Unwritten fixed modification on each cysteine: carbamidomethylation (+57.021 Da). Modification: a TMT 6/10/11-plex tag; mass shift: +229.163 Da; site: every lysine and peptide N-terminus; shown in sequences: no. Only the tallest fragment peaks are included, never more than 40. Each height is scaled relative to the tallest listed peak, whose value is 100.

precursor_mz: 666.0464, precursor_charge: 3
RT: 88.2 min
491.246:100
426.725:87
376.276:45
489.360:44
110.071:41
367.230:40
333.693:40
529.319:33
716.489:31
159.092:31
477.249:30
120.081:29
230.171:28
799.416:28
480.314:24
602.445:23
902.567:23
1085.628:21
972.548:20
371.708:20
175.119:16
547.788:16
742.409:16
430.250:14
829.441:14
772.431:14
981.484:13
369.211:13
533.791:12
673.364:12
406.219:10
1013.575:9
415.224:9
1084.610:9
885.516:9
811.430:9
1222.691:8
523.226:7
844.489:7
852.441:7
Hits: {"VAEHADEIWNLLK": "firm"}
Calculated mass: 1995.1195 Da; Precursor error: -1.1 ppm; Matched intensity: 60%; Bond coverage: 10 of 12; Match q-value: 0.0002; Organism: Synechococcus elongatus; Precursor neutral mass: 1995.117 Da; Order not shown by the fragments: V1-E3
Peak assignments:
mz,ion
110.071,imm(H)
159.092,imm(W)
230.171,tag ion
333.693,b4++
369.211,b5++
376.276,y1
426.725,b6++
489.360,y2
491.246,b7++
529.319,b3
547.788,b8++
602.445,y3
716.489,y4
852.441,b6
902.567,y5
981.484,b7

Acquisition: Source species: Synechococcus elongatus PCC 7942 = FACHB-805. Experimental condition: strain: PCC 7942; time: dawn; extract: soluble supernatant fraction. Digestion of the proteins employed trypsin. Precursors were fragmented using HCD; instrument: Orbitrap Fusion Lumos.